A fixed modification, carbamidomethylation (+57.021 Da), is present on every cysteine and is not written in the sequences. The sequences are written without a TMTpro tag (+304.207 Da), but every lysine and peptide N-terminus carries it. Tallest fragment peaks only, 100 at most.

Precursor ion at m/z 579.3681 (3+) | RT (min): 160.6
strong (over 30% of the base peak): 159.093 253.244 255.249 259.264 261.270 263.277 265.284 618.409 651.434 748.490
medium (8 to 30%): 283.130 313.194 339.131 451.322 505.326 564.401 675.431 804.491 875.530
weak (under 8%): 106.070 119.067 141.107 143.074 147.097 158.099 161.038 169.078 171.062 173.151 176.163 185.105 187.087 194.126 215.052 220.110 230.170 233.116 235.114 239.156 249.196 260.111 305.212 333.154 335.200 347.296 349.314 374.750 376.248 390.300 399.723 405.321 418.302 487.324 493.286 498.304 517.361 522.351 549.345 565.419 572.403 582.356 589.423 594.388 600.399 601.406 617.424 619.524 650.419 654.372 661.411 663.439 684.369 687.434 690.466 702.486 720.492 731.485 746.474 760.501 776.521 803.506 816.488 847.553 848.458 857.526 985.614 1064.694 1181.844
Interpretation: LSIWAIPSLK
Conf.: 99%
PTMs: only the fixed ones
Elemental formula: C71[13C]14H140N14[15N]4O19
Theoretical neutral mass: 1735.0893 Da
Mass error: -3.9 ppm
Intensity explained: 28%
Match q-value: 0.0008
Source protein: Neuroblastoma-amplified sequence isoform X1 (Nbas, A0A9J7G9A5)
Location: 341-350
Precursor neutral mass: 1735.082 Da
Order taken from the database: none
Peaks accounted for:
imm(W)	159.093
whole tag	305.212
y4++	374.750
a1	390.300
b1	418.302
y1	451.322
b2-H2O	487.324
b2	505.326
y2	564.401
b3-H2O	600.399
b3	618.409
y3	651.434
y4	748.490
b4	804.491
b5-H2O	857.526
b5	875.530

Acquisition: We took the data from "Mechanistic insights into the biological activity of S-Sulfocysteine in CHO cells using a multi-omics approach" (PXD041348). Derived from Cricetulus griseus. Recorded for this sample: run type: fraction series; strain: CHO-K1 GS; material: cells; extract: tryptic peptides, high pH reversed-phase fraction; fraction: fraction 4. The proteins were cleaved with trypsin. The spectra were recorded on timsTOF Pro.